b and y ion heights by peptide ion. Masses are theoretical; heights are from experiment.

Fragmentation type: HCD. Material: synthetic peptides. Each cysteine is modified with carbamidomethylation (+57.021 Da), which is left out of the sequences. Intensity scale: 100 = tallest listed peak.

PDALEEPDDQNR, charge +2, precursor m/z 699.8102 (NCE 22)
175.12 | 3.3% <y1>; 213.09 | 16.7% <b2>; 284.12 | 38.8% <b3>; 289.16 | 2.7% <y2>; 372.67 | 1.0% <y6^2>; 397.21 | 33.2% <b4>;
417.22 | 11.0% <y3>; 526.25 | 35.0% <b5>; 532.25 | 9.2% <y4>; 558.25 | 1.2% <y9^2>; 593.77 | 5.1% <y10^2>; 647.27 | 4.1% <y5>;
655.29 | 57.5% <b6>; 744.33 | 100.0% <y6>; 752.35 | 1.3% <b7>; 867.37 | 4.4% <b8>; 873.37 | 45.9% <y7>; 982.40 | 4.4% <b9>;
1002.41 | 44.4% <y8>; 1115.50 | 11.5% <y9>; 1186.53 | 11.4% <y10>; 1301.56 | 5.8% <y11>

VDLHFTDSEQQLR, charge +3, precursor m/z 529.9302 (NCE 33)
175.12 | 69.0% <y1>; 215.10 | 14.5% <b2>; 233.13 | 21.8% <b4^2>; 272.66 | 3.6% <y4^2>; 288.20 | 34.4% <y2>; 414.70 | 5.8% <b7^2>;
416.26 | 60.4% <y3>; 465.25 | 20.3% <b4>; 544.32 | 100.0% <y4>; 612.31 | 40.9% <b5>; 630.80 | 16.7% <y10^2>; 673.36 | 27.5% <y5>;
687.34 | 10.4% <y11^2>; 713.36 | 10.9% <b6>; 744.86 | 16.3% <y12^2>; 760.39 | 19.4% <y6>; 828.39 | 18.9% <b7>; 875.42 | 6.1% <y7>;
915.42 | 16.3% <b8>; 976.47 | 12.5% <y8>; 1044.46 | 6.2% <b9>; 1123.54 | 11.0% <y9>

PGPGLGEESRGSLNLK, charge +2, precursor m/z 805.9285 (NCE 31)
147.11 | 16.5% <y1>; 155.08 | 5.6% <b2>; 260.20 | 5.7% <y2>; 309.16 | 6.0% <b4>; 374.24 | 5.7% <y3>; 422.24 | 14.8% <b5>;
608.30 | 3.9% <b7>; 619.31 | 4.2% <b13^2>; 676.33 | 32.5% <b14^2>; 728.89 | 100.0% <y14^2>; 732.88 | 25.4% <b15^2>; 757.40 | 42.2% <y15^2>;
874.51 | 4.5% <y8>; 1003.55 | 4.3% <y9>; 1132.60 | 3.6% <y10>; 1189.62 | 33.4% <y11>; 1302.70 | 3.5% <y12>

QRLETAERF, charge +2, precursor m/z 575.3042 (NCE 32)
166.09 | 21.7% <y1>; 285.17 | 18.7% <b2>; 322.19 | 15.9% <y2>; 492.76 | 100.0% <b8^2>; 522.27 | 16.1% <y4>; 623.31 | 44.7% <y5>;
752.36 | 32.9% <y6>; 828.42 | 52.8% <b7>; 865.44 | 65.2% <y7>

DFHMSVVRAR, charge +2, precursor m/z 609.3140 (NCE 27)
175.12 | 11.0% <y1>; 246.16 | 3.4% <y2>; 400.16 | 14.3% <b3>; 478.27 | 18.1% <y8^2>; 551.80 | 100.0% <y9^2>; 687.43 | 8.0% <y6>;
818.47 | 6.7% <y7>; 1043.51 | 8.7% <b9>

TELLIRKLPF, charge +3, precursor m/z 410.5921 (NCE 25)
166.09 | 1.8% <y1>; 231.10 | 17.2% <b2>; 263.14 | 29.8% <y2>; 330.71 | 0.9% <y5^2>; 344.18 | 1.1% <b3>; 376.22 | 1.6% <y3>;
387.26 | 3.5% <y6^2>; 443.80 | 14.1% <y7^2>; 484.32 | 1.0% <b8^2>; 500.34 | 100.0% <y8^2>; 532.84 | 0.6% <b9^2>; 564.86 | 54.4% <y9^2>;
660.42 | 0.9% <y5>; 773.50 | 4.8% <y6>; 886.59 | 2.5% <y7>

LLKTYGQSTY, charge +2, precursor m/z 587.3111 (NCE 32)
182.08 | 100.0% <y1>; 227.18 | 20.1% <b2>; 283.13 | 40.0% <y2>; 355.27 | 6.6% <b3>; 370.16 | 5.6% <y3>; 402.73 | 3.3% <b7^2>;
456.32 | 12.1% <b4>; 555.24 | 3.0% <y5>; 619.38 | 8.7% <b5>; 676.40 | 8.6% <b6>; 718.30 | 3.6% <y6>; 804.46 | 20.1% <b7>;
891.49 | 11.0% <b8>; 947.45 | 52.4% <y8>; 992.54 | 4.0% <b9>; 1060.53 | 8.6% <y9>

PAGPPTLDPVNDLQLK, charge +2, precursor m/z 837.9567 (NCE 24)
147.11 | 27.9% <y1>; 169.10 | 15.8% <b2>; 226.12 | 23.1% <b3>; 260.20 | 17.9% <y2>; 501.34 | 23.8% <y4>; 634.36 | 19.7% <b7>;
725.40 | 100.0% <y13^2>; 749.38 | 62.9% <b8>; 753.91 | 97.0% <y14^2>; 789.43 | 18.4% <y15^2>; 926.53 | 83.7% <y8>; 1041.56 | 48.0% <y9>;
1352.74 | 30.4% <y12>; 1415.72 | 18.4% <b14>